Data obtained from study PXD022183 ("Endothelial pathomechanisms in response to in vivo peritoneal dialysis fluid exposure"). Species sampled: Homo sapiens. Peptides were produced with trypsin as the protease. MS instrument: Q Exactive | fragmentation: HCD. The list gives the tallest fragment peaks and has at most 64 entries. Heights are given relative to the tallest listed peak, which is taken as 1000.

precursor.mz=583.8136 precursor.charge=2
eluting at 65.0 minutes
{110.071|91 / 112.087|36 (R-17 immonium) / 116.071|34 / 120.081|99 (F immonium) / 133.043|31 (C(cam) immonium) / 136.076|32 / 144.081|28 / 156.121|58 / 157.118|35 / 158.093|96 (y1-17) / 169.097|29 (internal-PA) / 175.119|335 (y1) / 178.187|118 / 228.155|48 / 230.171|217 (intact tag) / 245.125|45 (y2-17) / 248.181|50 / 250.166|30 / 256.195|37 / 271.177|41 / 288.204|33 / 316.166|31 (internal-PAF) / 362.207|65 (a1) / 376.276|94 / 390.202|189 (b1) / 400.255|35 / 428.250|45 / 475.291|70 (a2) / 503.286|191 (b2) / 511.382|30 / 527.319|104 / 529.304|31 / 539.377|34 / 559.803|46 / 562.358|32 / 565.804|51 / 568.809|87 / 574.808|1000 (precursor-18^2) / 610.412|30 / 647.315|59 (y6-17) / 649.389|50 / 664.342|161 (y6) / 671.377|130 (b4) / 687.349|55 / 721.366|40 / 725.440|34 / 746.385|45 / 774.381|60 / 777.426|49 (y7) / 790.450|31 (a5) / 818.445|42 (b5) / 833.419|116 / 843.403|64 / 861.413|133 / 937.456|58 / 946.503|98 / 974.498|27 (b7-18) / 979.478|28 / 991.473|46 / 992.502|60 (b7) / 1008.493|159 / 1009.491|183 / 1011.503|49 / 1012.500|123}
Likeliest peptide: (tmt)-C(cam)IPAFSSR
Posterior probability: 95%
Modifications: a TMT 6/10/11-plex tag on the N-terminus and carbamidomethylation on C1
Theoretical neutral mass: 1165.6117 Da
Mass error: +0.8 ppm
Matched intensity: 54%
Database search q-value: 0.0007
Protein match: Rho guanine nucleotide exchange factor 10-like protein (ARHGEF10L, Q9HCE6)
Species: Homo sapiens
Observed mass: 1165.613 Da
Termini: one end was not made by the enzyme